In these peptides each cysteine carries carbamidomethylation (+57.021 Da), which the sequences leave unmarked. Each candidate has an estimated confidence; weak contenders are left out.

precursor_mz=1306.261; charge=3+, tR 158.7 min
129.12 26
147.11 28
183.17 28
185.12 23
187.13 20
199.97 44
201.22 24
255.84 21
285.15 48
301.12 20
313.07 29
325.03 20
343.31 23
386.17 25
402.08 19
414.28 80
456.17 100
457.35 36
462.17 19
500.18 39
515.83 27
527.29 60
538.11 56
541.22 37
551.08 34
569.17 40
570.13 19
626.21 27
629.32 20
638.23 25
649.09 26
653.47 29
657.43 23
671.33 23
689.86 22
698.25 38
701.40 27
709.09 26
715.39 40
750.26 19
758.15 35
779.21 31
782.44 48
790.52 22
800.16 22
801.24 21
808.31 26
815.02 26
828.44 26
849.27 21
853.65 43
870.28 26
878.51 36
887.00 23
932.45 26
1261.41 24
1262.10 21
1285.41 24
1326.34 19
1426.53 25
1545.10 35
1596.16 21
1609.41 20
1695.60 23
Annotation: y1-H2O at 129.12 | y1 at 147.11 | a2 at 187.13 | b3 at 343.31 | a4 at 386.17 | b4 at 414.28 | b5 at 527.29 | y4 at 538.11 | y6 at 779.21 | b8 at 828.44 | y7 at 878.51 | y26++ at 1545.10 | y27++ at 1596.16 | y29++ at 1695.60
Ranked matches:
* LTQAIAETPEN(+0.98)DIPETEVEDDEGWMSHVLQFEDK (prob. 0.40)
Measured neutral mass: 3915.761 Da

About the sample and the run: Digestion enzyme: trypsin. These are HCD spectra. Expect fragment mass errors of up to 0.5 m/z.